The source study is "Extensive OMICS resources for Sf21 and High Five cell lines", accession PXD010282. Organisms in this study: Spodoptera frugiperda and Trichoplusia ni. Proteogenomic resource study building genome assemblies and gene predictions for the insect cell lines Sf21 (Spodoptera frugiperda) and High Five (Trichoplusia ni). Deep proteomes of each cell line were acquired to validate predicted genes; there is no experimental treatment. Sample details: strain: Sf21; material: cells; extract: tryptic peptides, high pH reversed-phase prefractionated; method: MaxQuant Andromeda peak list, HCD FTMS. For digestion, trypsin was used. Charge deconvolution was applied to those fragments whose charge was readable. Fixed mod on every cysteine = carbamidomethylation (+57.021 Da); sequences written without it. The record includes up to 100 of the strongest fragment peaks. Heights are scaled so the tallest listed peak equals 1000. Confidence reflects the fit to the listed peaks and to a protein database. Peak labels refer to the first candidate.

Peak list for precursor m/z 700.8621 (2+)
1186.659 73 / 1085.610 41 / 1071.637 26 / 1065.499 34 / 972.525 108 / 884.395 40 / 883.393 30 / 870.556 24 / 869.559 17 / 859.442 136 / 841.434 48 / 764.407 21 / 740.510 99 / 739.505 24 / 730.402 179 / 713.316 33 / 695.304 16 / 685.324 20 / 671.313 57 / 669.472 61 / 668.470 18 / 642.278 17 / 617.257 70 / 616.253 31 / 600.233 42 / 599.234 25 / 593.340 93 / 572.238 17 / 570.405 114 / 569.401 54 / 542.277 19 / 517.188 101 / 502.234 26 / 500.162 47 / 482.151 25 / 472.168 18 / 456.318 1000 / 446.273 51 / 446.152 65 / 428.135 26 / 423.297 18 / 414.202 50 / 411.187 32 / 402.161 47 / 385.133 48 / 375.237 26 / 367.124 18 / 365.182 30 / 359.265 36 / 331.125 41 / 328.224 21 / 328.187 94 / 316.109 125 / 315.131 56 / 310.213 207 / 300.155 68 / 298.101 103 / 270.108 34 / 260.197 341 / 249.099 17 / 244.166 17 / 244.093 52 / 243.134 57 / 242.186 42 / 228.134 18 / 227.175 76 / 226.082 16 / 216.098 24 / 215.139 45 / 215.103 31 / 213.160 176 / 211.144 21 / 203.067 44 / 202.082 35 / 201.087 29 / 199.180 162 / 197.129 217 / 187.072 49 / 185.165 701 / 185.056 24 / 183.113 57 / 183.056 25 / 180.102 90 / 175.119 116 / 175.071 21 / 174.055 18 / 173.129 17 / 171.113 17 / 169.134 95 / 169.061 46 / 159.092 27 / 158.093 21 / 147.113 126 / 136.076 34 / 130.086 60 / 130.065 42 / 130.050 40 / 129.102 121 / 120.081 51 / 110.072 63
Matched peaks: 175.119 [y1+]; 375.237 [y3+]; 446.273 [y4+]; 593.340 [y5+]; 730.402 [y6+]; 859.442 [y7+]; 972.525 [y8+]; 1085.610 [y9+]; 187.072 [b2+]; 316.109 [b3+]; 542.277 [b5+]; 158.093 [y1-NH3+]; 841.434 [y7-H2O+]; 169.061 [b2-H2O+]; 298.101 [b3-H2O+]; 411.187 [b4-H2O+]; 110.072 [immonium H]; 120.081 [immonium F]
Proposed peptide: EGELLEHFASLR (confidence 99%)
Modified residues: none | Theoretical neutral mass: 1399.7096 Da | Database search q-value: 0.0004 | Neutral mass: 1399.710 Da | Stretches of unproven order: E1-G2, S10-L11